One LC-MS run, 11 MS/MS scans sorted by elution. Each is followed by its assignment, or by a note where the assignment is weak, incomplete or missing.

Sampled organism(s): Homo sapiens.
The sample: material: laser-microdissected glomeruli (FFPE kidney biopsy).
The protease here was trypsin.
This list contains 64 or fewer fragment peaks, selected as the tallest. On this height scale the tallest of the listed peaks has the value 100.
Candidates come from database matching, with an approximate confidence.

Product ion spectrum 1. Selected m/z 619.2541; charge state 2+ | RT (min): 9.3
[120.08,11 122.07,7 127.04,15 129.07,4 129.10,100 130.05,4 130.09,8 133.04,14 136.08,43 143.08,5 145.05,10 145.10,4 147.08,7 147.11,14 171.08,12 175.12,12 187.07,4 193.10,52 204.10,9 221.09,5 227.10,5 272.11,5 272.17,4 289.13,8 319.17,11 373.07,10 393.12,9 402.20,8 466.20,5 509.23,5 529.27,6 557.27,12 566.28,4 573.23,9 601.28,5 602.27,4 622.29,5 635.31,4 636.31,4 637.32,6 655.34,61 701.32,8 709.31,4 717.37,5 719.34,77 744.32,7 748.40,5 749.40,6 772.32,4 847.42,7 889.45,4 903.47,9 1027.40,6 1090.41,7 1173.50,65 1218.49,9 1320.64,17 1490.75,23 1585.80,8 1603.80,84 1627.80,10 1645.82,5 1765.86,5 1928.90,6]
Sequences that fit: {"C[Pyro-carbamidomethyl]SC[Carbamidomethyl]KPGVM[Oxidation]GDK": "medium"}
Fragment assignments: 129.10 = y1-H2O+, 719.34 = y7+, 655.34 = y7-CH4SO+, 147.11 = y1+, 133.04 = imm C(cam), 373.07 = b3-H2O+, 402.20 = y4-CH4SO+, 130.09 = y1-NH3+, 701.32 = y7-H2O+, 847.42 = y8+, 744.32 = a7+, 1027.40 = b10-CH4SO+, 466.20 = y4+, 622.29 = y6+, 772.32 = b7+

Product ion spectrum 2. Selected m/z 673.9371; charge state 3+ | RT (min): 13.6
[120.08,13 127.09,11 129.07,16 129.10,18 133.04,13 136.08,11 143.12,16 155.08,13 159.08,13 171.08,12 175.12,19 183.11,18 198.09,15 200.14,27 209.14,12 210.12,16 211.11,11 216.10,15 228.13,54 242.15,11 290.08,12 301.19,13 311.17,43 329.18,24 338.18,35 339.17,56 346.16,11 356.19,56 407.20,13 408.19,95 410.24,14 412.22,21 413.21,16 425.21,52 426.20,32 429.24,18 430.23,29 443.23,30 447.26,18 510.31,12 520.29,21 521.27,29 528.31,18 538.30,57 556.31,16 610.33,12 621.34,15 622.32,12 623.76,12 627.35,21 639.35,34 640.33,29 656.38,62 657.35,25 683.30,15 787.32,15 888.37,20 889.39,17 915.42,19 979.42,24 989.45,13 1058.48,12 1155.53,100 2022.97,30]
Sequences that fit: {"TGQ[Deamidated]C[Carbamidomethyl]EC[Carbamidomethyl]QPGITGQ[Deamidated]HC[Carbamidomethyl]ER": "low", "TGQC[Carbamidomethyl]EC[Carbamidomethyl]Q[Deamidated]PGITGQ[Deamidated]HC[Carbamidomethyl]ER": "very low"}
Too few site-determining ions to place the modification firmly.
Fragment assignments (top candidate): 1155.53 = y10+, 888.37 = y7+, 175.12 = y1+, 787.32 = y6+, 159.08 = b2+, 133.04 = imm C(cam), 1058.48 = y9+

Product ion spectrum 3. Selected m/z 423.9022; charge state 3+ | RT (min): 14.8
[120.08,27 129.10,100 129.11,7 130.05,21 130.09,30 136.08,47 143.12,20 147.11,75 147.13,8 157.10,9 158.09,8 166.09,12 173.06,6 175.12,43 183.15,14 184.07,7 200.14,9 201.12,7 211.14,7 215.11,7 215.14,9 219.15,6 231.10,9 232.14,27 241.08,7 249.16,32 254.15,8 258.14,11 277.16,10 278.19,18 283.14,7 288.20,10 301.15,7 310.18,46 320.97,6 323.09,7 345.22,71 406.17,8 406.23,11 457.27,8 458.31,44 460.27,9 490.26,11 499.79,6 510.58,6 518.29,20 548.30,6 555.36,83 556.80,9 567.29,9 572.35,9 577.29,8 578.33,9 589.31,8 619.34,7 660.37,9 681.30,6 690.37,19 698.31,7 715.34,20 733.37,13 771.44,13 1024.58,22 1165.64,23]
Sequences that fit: {"NNQK[Methyl]SEPLIGR": "fairly high"}
Elemental formula: C53H92N18O18
Fragment assignments: 555.36 = y5+, 345.22 = y3+, 458.31 = y4+, 175.12 = y1+, 232.14 = y2+, 1024.58 = y9-NH3+, 715.34 = b6+, 278.19 = y5++, 771.44 = y7+, 578.33 = y10++, 158.09 = y1-NH3+, 457.27 = y8++, 215.11 = y2-NH3+, 129.11 = imm R, 698.31 = b6-NH3+, 548.30 = b10++

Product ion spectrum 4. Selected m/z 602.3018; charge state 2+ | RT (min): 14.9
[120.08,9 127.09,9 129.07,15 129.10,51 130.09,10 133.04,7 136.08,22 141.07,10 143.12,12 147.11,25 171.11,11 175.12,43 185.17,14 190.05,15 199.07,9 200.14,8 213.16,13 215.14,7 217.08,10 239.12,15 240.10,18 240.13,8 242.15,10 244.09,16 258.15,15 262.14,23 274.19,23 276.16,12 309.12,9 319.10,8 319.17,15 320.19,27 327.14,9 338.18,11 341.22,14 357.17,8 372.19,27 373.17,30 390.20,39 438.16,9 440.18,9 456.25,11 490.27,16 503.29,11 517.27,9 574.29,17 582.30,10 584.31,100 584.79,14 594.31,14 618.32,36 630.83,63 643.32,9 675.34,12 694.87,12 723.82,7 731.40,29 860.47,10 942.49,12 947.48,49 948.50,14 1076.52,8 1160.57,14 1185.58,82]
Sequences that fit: {"QQSELQSQ[Deamidated]VR": "fairly high"}
Elemental formula: C48H82N16O20
Fragment assignments: 947.48 = y8+, 175.12 = y1+, 618.32 = y5+, 731.40 = y6+, 274.19 = y2+, 240.10 = b2-NH3+, 490.27 = y4+, 239.12 = b2-H2O+, 327.14 = b3-NH3+

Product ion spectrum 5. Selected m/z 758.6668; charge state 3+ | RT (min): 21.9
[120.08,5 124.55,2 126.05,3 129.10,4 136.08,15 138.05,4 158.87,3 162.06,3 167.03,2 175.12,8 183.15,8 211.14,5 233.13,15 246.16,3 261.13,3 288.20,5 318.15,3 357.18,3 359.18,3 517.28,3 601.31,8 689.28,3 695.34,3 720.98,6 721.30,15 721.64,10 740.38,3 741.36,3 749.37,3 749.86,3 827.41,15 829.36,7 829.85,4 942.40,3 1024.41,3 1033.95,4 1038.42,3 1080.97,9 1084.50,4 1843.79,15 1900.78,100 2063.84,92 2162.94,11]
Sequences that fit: {"LPYGGQ[Deamidated]C[Carbamidomethyl]RPC[Carbamidomethyl]PC[Carbamidomethyl]PEGPGSQR": "fairly high"}
Elemental formula: C93H144N30O31S3
Fragment assignments: 1900.78 = y17+, 2063.84 = y18+, 827.41 = y8+, 1843.79 = y16+, 136.08 = imm Y, 233.13 = int. PY-CO, 1080.97 = y19++, 601.31 = y6+, 175.12 = y1+, 183.15 = a2+, 829.36 = y14++, 211.14 = b2+, 1084.50 = y10+, 261.13 = int. PY, 942.40 = y17-NH3++, 318.15 = int. PYG

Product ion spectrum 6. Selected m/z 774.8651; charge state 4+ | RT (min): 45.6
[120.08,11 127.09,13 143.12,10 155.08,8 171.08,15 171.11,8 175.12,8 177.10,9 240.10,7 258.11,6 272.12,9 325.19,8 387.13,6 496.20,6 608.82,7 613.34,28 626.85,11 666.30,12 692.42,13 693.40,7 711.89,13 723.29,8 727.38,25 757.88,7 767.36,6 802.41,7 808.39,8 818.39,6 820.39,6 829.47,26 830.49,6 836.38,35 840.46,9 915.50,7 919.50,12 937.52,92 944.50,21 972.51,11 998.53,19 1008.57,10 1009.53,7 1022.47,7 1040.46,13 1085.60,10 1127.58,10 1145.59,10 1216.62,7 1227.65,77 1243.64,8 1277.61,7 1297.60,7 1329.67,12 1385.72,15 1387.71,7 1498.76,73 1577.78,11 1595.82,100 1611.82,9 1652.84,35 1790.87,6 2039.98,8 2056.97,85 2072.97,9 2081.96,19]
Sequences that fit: {"GFP[Oxidation]GPP[Oxidation]GP[Oxidation]DGLP[Oxidation]GSM[Oxidation]GPP[Oxidation]GTPSVDHGFLVTR": "very low", "GFP[Oxidation]GP[Oxidation]P[Oxidation]GPDGLP[Oxidation]GSM[Oxidation]GPP[Oxidation]GTPSVDHGFLVTR": "very low", "GFP[Oxidation]GP[Oxidation]P[Oxidation]GPDGLP[Oxidation]GSMGP[Oxidation]P[Oxidation]GTPSVDHGFLVTR": "very low"}
Too few site-determining ions to place the modification firmly.
Fragment assignments (top candidate): 1595.82 = y15+, 2056.97 = y20+, 1227.65 = y11+, 1498.76 = y14+, 1652.84 = y16+, 829.47 = y7+, 944.50 = y8+, 1385.72 = y13+, 171.08 = int. P[Oxidation]G, 1040.46 = b11+, 127.09 = int. GP-CO, 120.08 = imm F, 143.12 = int. GL-CO, 272.12 = int. P[Oxidation]GT, 177.10 = a2+, 171.11 = int. GL, 175.12 = y1+, 155.08 = int. GP, 1022.47 = b11-H2O+, 240.10 = int. P[Oxidation]GS-H2O, 496.20 = int. PP[Oxidation]GP[Oxidation]D, 258.11 = int. P[Oxidation]GS

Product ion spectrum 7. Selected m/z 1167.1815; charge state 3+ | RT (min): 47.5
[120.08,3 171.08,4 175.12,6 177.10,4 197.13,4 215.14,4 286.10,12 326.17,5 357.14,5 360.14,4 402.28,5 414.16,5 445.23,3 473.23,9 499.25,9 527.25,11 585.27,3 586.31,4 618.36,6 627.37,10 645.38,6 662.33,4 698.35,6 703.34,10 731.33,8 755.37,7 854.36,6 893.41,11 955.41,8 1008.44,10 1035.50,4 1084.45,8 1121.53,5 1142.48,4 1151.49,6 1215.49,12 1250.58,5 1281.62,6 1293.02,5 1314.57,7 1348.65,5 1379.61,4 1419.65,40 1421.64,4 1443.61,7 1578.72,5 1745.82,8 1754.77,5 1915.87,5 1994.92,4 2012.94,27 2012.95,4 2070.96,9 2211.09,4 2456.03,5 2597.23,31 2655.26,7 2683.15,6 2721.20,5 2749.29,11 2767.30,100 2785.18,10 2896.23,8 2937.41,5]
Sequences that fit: {"LTEELQ[Deamidated]TVEN[Deamidated]GYHDNPTLEVMETSSEM[Oxidation]QEK": "medium", "LTEELQTVEN[Deamidated]GYHDNPTLEVMETSSEM[Oxidation]QEK selected as M+1": "very low"}
The 1 Da shift has two readings: isotope or deamidation.
Fragment assignments (top candidate): 1215.49 = y10+, 2785.18 = y24+, 473.23 = b4+, 955.41 = y8+, 2896.23 = y25-H2O+, 1084.45 = y9+, 1314.57 = y11+, 1443.61 = y12+, 1151.49 = y10-CH4SO+, 854.36 = y7+, 1293.02 = y22++, 326.17 = b3-H2O+, 2721.20 = y24-CH4SO+, 2456.03 = y21+, 1754.77 = y15+, 1142.48 = y19++, 586.31 = b5+, 197.13 = b2-H2O+, 1379.61 = b12+, 215.14 = b2+, 445.23 = a4+

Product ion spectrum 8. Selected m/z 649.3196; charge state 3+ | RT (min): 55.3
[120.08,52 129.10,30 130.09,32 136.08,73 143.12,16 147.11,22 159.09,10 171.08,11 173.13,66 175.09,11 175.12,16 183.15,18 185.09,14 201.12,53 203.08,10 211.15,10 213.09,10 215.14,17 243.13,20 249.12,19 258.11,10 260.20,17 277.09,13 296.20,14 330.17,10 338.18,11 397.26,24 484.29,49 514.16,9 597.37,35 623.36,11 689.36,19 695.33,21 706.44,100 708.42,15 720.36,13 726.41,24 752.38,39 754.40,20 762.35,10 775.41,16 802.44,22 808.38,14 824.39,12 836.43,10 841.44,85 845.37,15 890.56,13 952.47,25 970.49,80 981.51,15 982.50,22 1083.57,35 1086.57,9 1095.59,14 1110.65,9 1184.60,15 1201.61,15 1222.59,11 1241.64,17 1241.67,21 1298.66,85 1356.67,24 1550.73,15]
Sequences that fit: {"ISIEM[Oxidation]N[Deamidated]GTLEDQ[Deamidated]LSHLK": "high"}
Elemental formula: C82H136N20O32S
Fragment assignments: 841.44 = y7+, 970.49 = y8+, 173.13 = a2+, 201.12 = b2+, 484.29 = y4+, 597.37 = y5+, 1083.57 = y9+, 130.09 = y1-NH3+, 129.10 = y1-H2O+, 952.47 = y8-H2O+, 1356.67 = y12+, 726.41 = y6+, 397.26 = y3+, 147.11 = y1+, 243.13 = int. IE, 215.14 = int. TL, 260.20 = y2+, 1241.64 = y11+, 845.37 = b8-H2O+, 296.20 = b3-H2O+, 277.09 = int. EM[Oxidation], 338.18 = int. LSH, 330.17 = int. SIE

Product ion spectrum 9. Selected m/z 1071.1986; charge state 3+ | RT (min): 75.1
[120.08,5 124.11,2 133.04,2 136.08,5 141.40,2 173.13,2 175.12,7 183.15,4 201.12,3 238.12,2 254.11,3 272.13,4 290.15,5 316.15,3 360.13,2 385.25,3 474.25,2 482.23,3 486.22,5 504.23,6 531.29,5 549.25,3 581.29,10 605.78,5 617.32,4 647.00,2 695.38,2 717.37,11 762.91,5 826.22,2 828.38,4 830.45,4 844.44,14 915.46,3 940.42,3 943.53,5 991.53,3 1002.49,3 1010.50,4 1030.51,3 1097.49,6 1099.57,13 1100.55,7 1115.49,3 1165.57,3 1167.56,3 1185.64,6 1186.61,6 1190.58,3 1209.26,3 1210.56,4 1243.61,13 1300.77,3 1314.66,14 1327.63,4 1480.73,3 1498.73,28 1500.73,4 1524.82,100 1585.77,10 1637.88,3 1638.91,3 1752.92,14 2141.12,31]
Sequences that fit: {"AN[Deamidated]NN[Deamidated]IDALEASIVISVSPSAGSPSAPGSSMPIR": "very low", "AN[Deamidated]N[Deamidated]NIDALEASIVISVSPSAGSPSAPGSSMPIR": "very low", "ANN[Deamidated]N[Deamidated]IDALEASIVISVSPSAGSPSAPGSSMPIR": "very low"}
Too few site-determining ions to place the modification firmly.
Fragment assignments (top candidate): 1498.73 = y16+, 1314.66 = y14+, 844.44 = y8+, 1099.57 = y11+, 1243.61 = y13+, 1585.77 = y17+, 175.12 = y1+, 1097.49 = b11-H2O+, 272.13 = int. SPS, 1327.63 = b13+, 1210.56 = b12-H2O+, 828.38 = b8+, 1480.73 = y16-H2O+, 385.25 = y3+, 254.11 = int. SPS-H2O, 1115.49 = b11+, 1002.49 = y10+, 915.46 = y9+

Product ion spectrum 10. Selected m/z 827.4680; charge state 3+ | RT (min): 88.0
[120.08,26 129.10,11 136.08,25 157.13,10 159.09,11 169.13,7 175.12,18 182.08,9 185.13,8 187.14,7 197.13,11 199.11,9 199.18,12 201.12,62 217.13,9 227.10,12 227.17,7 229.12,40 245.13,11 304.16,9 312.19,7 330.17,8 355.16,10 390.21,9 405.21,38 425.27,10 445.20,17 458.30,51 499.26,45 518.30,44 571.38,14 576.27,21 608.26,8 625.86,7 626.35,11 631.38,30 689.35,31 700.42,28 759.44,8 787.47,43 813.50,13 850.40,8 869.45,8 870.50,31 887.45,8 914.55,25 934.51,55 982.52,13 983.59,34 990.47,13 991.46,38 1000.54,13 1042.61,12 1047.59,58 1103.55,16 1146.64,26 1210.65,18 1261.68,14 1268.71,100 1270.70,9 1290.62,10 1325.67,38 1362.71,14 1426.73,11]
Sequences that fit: unknown

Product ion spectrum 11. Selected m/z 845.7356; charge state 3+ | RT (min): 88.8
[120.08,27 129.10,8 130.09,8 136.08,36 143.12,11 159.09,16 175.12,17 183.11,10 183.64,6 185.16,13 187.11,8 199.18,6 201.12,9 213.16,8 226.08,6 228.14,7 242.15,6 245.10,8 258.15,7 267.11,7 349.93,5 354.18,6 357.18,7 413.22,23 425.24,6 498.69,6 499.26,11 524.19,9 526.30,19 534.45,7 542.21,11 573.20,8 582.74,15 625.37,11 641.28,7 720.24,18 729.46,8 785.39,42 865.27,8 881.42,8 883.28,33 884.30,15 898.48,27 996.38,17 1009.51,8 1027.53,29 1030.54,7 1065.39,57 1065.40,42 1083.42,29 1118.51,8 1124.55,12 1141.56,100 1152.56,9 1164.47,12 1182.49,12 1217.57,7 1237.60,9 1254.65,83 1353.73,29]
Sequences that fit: {"M[Oxidation]PC[Carbamidomethyl]AEDYLSVVLNQ[Deamidated]LC[Carbamidomethyl]VLHEK": "fairly high", "MP[Oxidation]C[Carbamidomethyl]AEDYLSVVLNQ[Deamidated]LC[Carbamidomethyl]VLHEK": "very low"}
Too few site-determining ions to place the modification firmly.
Elemental formula: C109H175N27O36S3
Fragment assignments (top candidate): 1141.56 = y9+, 1254.65 = y10+, 1065.40 = b9-H2O+, 785.39 = y6+, 136.08 = imm Y, 883.28 = b7+, 1083.42 = b9+, 1353.73 = y11+, 1027.53 = y8+, 898.48 = y7+, 413.22 = y3+, 526.30 = y4+, 720.24 = b6+, 996.38 = b8+, 185.16 = int. VL-CO, 1124.55 = y9-NH3+, 1164.47 = b10-H2O+, 1182.49 = b10+, 625.37 = y5+, 183.11 = int. LS-H2O, 1237.60 = y10-NH3+, 201.12 = int. LS, 129.10 = y1-H2O+, 245.10 = b2+, 213.16 = int. VL, 187.11 = int. SV, 130.09 = y1-NH3+, 1009.51 = y8-H2O+, 865.27 = b7-H2O+, 573.20 = int. PC[Carbamidomethyl]AED, 228.14 = int. LN, 258.15 = y2-H2O+, 267.11 = int. HE, 1030.54 = y17++, 357.18 = int. LNQ[Deamidated]